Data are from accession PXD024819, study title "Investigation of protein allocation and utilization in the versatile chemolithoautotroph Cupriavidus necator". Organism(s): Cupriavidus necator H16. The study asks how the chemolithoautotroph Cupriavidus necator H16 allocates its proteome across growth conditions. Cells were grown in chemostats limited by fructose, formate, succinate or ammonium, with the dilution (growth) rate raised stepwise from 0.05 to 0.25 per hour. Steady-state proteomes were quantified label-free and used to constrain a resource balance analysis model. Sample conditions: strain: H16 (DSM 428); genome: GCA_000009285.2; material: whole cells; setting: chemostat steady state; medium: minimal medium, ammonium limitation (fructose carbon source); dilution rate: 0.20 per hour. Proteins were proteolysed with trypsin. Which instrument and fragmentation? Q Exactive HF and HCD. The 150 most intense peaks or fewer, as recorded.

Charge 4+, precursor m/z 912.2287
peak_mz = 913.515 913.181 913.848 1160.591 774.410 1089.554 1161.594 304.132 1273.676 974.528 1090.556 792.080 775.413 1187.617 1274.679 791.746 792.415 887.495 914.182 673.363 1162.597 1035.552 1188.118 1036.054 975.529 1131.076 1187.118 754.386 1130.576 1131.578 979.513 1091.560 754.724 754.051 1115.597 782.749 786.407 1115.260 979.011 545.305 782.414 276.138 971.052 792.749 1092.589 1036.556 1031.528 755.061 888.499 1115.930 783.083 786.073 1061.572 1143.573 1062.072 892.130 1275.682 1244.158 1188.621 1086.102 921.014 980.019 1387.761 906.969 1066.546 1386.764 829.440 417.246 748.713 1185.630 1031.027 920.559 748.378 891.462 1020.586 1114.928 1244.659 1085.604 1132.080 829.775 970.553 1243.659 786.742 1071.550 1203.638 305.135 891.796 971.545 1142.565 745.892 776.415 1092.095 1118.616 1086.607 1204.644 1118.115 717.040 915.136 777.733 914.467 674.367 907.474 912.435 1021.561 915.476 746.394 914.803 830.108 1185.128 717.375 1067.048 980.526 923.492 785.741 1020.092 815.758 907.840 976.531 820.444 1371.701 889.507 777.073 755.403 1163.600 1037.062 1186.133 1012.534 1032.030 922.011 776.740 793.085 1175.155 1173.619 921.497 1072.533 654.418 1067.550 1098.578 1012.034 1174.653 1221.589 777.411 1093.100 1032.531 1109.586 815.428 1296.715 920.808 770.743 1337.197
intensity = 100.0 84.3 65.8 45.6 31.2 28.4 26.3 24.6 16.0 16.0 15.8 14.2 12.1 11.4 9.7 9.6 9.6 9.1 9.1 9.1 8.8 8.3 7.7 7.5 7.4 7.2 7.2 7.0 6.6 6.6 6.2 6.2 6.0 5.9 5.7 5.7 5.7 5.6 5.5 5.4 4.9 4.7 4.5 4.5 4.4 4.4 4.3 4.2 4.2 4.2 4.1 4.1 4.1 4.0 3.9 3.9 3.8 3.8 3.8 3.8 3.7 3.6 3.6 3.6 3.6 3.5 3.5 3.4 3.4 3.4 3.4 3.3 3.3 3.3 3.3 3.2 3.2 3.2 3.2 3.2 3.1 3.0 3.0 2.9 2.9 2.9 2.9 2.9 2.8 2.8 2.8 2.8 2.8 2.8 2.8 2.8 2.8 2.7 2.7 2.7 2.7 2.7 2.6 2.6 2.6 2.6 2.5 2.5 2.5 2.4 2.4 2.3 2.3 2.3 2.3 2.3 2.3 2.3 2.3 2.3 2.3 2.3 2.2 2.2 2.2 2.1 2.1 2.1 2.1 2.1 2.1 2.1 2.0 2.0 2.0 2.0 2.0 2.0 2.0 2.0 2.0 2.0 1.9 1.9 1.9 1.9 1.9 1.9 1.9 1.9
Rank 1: M[+15.9949]GVPVHVNIEEIRKPETDAQLIADSITQQLER (prob. 99%)
Modified residues: oxidation on M1
Monoisotopic mass: 3644.8832 Da
Precursor mass error: +0.7 ppm
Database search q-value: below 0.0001
From protein: Small ribosomal subunit protein uS3 (rpsC, Q0K625)
Residues: 95-126
Organism: Cupriavidus necator
Precursor neutral mass: 3644.886 Da
Order not shown by the fragments: M1-V3, P4-E11, I12-R13, K14-D18, E31-R32
What each peak is: 276.138 a3 | 304.132 b3 | 305.135 b3 iso1 | 417.246 y3 | 545.305 y4 | 673.363 y5 | 674.367 y5 iso1 | 745.892 b13(2+) | 746.394 b13(2+) iso1 | 754.051 b20(3+) | 754.386 b20(3+) iso1 | 754.724 b20(3+) iso2 | 755.061 b20(3+) iso3 | 774.410 y6 | 775.413 y6 iso1 | 776.415 y6 iso2 | 777.411 y6 iso3 | 791.746 b21(3+) | 792.080 b21(3+) iso1 | 792.415 b21(3+) iso2 | 792.749 b21(3+) iso3 | 829.440 b22(3+) | 829.775 b22(3+) iso1 | 830.108 b22(3+) iso2 | 887.495 y7 | 888.499 y7 iso1 | 889.507 y7 iso2 | 891.462 b24(3+) | 891.796 b24(3+) iso1 | 892.130 b24(3+) iso2 | 974.528 y8 | 975.529 y8 iso1 | 976.531 y8 iso2 | 1031.027 b18(2+) | 1031.528 b18(2+) iso1 | 1032.030 b18(2+) iso2 | 1032.531 b18(2+) iso3 | 1066.546 b19(2+) | 1067.048 b19(2+) iso1 | 1067.550 b19(2+) iso2 | 1071.550 y9-H2O | 1072.533 y9-NH3 | 1089.554 y9 | 1090.556 y9 iso1 | 1091.560 y9 iso2 | 1114.928 b30(3+) | 1115.260 b30(3+) iso1 | 1115.597 b30(3+) iso2 | 1115.930 b30(3+) iso3 | 1130.576 b20(2+) | 1131.076 b20(2+) iso1 | 1131.578 b20(2+) iso2 | 1132.080 b20(2+) iso3 | 1143.573 y10-NH3 | 1160.591 y10 | 1161.594 y10 iso1 | 1162.597 y10 iso2 | 1163.600 y10 iso3 | 1187.118 b21(2+) | 1187.617 b21(2+) iso1 | 1188.118 b21(2+) iso2 | 1188.621 b21(2+) iso3 | 1221.589 b11 | 1243.659 b22(2+) | 1244.158 b22(2+) iso1 | 1244.659 b22(2+) iso2 | 1273.676 y11 | 1274.679 y11 iso1 | 1275.682 y11 iso2 | 1386.764 y12 | 1387.761 y12 iso1